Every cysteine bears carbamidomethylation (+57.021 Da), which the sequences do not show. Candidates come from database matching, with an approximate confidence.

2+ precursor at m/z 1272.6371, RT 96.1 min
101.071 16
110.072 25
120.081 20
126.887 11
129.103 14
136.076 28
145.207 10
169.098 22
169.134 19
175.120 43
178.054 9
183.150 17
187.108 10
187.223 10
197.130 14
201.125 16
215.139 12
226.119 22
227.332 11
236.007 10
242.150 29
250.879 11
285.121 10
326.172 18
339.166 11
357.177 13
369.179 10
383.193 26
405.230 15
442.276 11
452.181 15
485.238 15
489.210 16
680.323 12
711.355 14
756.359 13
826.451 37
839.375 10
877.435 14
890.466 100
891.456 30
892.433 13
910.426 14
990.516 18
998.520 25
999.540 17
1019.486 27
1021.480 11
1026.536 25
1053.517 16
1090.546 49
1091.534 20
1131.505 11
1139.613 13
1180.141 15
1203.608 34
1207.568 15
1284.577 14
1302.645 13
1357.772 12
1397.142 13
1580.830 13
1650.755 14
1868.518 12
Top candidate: LQQDLNNTWEVLAEPIQM[Oxidation]VMR
Estimated confidence: highly likely, 85%
Could also be: none
Mods: oxidation on M18 | Bonds covered: 8 of 20 | Source protein: Adenylosuccinate lyase (AXG93_2752s1670, A0A176VV32) | Observed mass: 2543.260 Da | Residues the ladder does not order: L1-Q2, Q3-D4, L5-V11, A13-E14, P15-I16, Q17-M18, V19-M20
Peak annotations: 890.466 = y7; 1090.546 = y9; 175.120 = y1; 1203.608 = y10; 242.150 = b2; 101.071 = immonium Q; 405.230 = y3; 1207.568 = y20-NH3 2+; 485.238 = b4; 910.426 = b8-NH3; 357.177 = internal QDL; 680.323 = y5

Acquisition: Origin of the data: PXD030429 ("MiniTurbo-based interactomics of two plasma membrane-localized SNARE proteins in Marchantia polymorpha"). Taxonomy: Marchantia polymorpha. Peptides were produced with trypsin as the protease. MS instrument: Q Exactive | fragmentation: HCD.